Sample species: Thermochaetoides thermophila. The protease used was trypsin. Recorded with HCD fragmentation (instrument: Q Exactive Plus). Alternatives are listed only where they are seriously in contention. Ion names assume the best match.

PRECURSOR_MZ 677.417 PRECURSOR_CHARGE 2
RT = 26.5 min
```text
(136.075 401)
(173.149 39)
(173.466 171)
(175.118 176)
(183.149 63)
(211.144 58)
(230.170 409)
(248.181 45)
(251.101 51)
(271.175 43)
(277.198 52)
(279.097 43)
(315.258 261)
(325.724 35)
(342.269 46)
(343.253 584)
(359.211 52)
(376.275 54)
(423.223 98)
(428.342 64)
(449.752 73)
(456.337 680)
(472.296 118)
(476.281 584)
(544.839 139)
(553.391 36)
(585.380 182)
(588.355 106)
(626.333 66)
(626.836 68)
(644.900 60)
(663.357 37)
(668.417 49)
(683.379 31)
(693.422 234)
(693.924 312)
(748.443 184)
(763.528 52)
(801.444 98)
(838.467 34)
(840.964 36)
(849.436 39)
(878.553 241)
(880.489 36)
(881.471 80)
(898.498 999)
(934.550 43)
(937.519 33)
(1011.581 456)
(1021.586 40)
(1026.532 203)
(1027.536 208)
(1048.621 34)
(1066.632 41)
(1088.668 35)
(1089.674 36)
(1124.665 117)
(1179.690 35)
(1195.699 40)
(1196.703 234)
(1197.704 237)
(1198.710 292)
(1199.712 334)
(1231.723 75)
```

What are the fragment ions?
y1	175.118
y4	476.281
y7	801.444
y8	898.498
y8++	449.752
y9	1011.581
b1	343.253
b2	456.337
b3	553.391
b5	763.528
b6	878.553
b8	1066.632
y2-NH3	271.175
y8-H2O	880.489
y8-NH3	881.471
b8-H2O	1048.621
a1	315.258
a2	428.342
precursor-H2O++	668.417
LP-CO internal	183.149
LP internal	211.144
PPID internal	423.223
intact tag	230.170

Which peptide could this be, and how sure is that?
[TMT6plex]-ILPPIDTSIR, 99%
Probable second peptide in the scan: [TMT6plex]-ELLYYDYQPLSPEK[TMT6plex]EK[TMT6plex]/4 at m/z 676.38, with y1 376.275, b2 472.296, b3 585.380, b4 748.443, b6 1026.532, y5 1088.668